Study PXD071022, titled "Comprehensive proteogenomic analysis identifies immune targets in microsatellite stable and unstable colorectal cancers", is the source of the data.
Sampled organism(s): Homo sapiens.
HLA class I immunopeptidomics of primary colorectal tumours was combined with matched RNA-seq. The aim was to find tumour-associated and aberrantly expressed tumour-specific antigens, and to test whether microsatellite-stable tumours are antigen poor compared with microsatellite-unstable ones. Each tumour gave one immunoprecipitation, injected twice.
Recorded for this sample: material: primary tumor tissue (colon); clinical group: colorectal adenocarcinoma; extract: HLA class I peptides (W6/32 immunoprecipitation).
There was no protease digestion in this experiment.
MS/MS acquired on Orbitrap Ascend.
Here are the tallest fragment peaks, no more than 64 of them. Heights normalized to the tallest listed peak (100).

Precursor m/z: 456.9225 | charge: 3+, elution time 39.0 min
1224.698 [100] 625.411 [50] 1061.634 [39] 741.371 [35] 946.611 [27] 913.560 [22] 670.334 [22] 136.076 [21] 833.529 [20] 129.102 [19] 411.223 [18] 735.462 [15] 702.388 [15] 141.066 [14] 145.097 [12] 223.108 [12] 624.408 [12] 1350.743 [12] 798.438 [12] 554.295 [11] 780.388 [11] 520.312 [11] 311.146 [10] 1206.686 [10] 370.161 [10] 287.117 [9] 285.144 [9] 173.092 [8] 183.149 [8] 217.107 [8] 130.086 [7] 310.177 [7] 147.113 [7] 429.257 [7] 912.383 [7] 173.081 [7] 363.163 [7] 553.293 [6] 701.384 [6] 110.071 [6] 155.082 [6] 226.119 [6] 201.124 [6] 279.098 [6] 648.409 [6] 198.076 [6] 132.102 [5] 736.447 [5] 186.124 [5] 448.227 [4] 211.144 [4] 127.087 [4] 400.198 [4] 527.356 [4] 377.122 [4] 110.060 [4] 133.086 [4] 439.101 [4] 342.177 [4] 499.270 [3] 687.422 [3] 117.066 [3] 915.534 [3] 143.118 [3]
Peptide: GSYDLGKKPIYK, probability 0.99
Modifications: none
Formula: C64H101N15O18
Mass error: +0.6 ppm
Share of listed intensity explained: 37%
Bond coverage: 8 of 11
Protein match: Syndecan-4 (SDC4, P31431)
Taxon: Homo sapiens
Order taken from the database: G1-S2, G6-K7, P9-I10
Annotation: 117.066 a2 | 129.102 y1-H2O | 130.086 y1-NH3 | 136.076 immonium Y | 147.113 y1 | 310.177 y2 | 520.312 y4 | 648.409 y5 | 833.529 y7 | 946.611 y8 | 1061.634 y9 | 1206.686 y10-H2O | 1224.698 y10